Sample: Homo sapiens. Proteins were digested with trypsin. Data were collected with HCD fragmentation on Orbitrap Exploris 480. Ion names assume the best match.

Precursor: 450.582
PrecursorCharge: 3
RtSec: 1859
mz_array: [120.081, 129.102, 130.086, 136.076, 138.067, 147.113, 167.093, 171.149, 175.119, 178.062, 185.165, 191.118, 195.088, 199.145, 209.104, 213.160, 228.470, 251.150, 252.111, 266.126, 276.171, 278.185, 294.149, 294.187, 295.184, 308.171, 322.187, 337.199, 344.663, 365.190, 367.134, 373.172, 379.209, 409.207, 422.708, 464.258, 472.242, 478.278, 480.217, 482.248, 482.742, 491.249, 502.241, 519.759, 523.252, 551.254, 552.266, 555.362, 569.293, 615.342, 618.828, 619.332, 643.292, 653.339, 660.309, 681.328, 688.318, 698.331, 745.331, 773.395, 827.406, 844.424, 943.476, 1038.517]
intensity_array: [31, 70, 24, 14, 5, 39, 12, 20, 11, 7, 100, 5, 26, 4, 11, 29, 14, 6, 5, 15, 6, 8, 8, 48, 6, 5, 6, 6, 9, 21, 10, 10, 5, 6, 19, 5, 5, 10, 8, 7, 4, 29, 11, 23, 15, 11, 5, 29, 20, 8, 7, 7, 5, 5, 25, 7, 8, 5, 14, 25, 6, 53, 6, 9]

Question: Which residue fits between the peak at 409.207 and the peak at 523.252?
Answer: A gap of 114.045 fits asparagine (N), residue mass 114.043.

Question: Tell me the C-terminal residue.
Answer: It is lysine (K).

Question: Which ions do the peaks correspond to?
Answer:
ion	m/z
y1	147.113
y3	409.207
y4	523.252
y5	660.309
y6	773.395
y7	844.424
y8 2+	491.249
y9	1038.517
y9 2+	519.759
y10 2+	569.293
y11 2+	618.828
b2	213.160
y1-H2O	129.102
y1-NH3	130.086
y2-H2O	276.171
y7-NH3	827.406
y8-H2O 2+	482.248
a2	185.165
internal-GH-CO	167.093
internal-VV-CO	171.149
internal-GH	195.088
internal-VV	199.145
internal-HA	209.104
internal-IH	251.150
internal-HN	252.111
internal-GHA	266.126
internal-HAI	322.187
internal-IHN	365.190
internal-HND	367.134
internal-GHAI	379.209
internal-IHND	480.217
Imm-F	120.081
y11 2+ iso1	619.332

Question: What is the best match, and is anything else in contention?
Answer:
1. IVVGHAIHNDFK	firm

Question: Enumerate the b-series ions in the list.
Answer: b2.

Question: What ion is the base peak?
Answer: The annotation at m/z 185.165 is a2, which stands for the first 2 residues (IV), charge 1+, minus CO.

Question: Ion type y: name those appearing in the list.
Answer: y1, y3, y4, y5, y6, y7, y8, y9, y10 and y11.